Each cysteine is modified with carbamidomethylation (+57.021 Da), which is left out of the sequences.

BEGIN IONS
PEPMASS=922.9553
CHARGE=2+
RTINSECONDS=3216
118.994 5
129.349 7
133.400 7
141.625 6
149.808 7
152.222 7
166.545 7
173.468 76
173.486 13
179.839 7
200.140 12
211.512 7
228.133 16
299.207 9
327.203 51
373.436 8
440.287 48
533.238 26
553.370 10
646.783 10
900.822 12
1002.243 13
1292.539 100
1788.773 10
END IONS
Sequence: NLVLIPWCNTTPCEK
Estimated confidence: probable, 90%
Alternatives: nothing close
Mods: only the fixed ones; Elemental formula: C81H129N21O24S2; Monoisotopic mass: 1843.8961 Da; Precursor error: -0.0 ppm; Backbone bonds with an ion: 5 of 14; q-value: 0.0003; Protein match: proline--tRNA ligase (prs1, B6K068); Taxon: Schizosaccharomyces japonicus; Order taken from the database: N1-L2, P6-T11, P12-K15
Explained peaks:
y10+: 1292.539
b3+: 327.203
b4+: 440.287
y4+: 533.238
b2+: 228.133
a2+: 200.140
b5+: 553.370
a3+: 299.207

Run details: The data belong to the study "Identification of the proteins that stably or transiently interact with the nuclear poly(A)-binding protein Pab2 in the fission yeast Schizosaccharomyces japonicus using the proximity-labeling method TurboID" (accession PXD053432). The origin of the sample is Schizosaccharomyces japonicus. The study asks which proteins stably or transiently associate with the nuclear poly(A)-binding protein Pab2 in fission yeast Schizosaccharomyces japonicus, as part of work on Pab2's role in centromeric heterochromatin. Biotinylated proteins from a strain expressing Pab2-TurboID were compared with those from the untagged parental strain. Cells lysed in RIPA buffer; biotinylated proteins captured on streptavidin beads, trypsin-digested, desalted on SOLAµ plates; label-free nanoLC-MS/MS (Easy-nLC 1200, 60-min C18 gradient) on Orbitrap Fusion; MaxQuant search. Sample conditions: material: vegetative cells; genotype: Pab2-TurboID fusion; treatment: bait: Pab2-TurboID proximity labeling; extract: streptavidin enrichment of biotinylated proteins. Proteolysis: trypsin. Fragmentation was carried out by HCD, with Orbitrap Fusion as the instrument.